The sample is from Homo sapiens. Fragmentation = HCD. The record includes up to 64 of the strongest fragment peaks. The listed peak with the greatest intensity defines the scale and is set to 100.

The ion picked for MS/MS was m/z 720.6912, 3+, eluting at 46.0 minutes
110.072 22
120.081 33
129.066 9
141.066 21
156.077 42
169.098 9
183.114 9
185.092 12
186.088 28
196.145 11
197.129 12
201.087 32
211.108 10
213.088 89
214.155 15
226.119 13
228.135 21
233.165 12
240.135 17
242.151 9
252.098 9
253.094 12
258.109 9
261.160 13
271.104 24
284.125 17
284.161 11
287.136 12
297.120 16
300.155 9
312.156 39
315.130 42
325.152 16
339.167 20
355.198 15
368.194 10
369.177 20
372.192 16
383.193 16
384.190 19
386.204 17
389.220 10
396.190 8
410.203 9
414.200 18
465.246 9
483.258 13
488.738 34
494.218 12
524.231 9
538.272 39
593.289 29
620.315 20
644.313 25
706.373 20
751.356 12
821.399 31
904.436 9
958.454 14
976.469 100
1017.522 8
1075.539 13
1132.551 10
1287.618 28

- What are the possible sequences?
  {"GGAEVQIFAPDVPQMHVIDH": "99%"}

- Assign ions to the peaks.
  110.072 imm H, 120.081 imm F, 129.066 internal GA, 156.077 y1, 169.098 internal AP, 185.092 internal PD-CO, 186.088 b3, 197.129 internal VP, 201.087 internal AE, 213.088 internal PD, 214.155 internal QI-CO, 226.119 internal PQ, 228.135 internal VQ, 233.165 internal IF-CO, 242.151 internal QI, 253.094 y2-H2O, 258.109 internal GAE, 261.160 internal IF, 271.104 y2, 284.125 internal APD, 287.136 a4, 297.120 b4-H2O, 300.155 internal AEV, 312.156 internal PDV, 315.130 b4, 383.193 internal APDV, 384.190 y3, 386.204 a5, 389.220 internal QIF, 396.190 b5-H2O, 414.200 b5, 465.246 y4-H2O, 483.258 y4, 488.738 y8++, 494.218 internal PQMH, 538.272 y9++, 593.289 internal PQMHV, 620.315 y5, 644.313 y11++, 706.373 internal PQMHVI, 751.356 y6, 958.454 y8-H2O, 976.469 y8, 1075.539 y9, 1287.618 y11

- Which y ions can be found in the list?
  y1, y2, y3, y4, y5, y6, y8, y9 and y11.

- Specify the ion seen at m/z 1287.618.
  You are looking at y11 at m/z 1287.618, which corresponds to the last 11 residues (PDVPQMHVIDH), charge 1+.

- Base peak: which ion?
  The peak at m/z 976.469 belongs to y8, i.e. the last 8 residues (PQMHVIDH), charge 1+.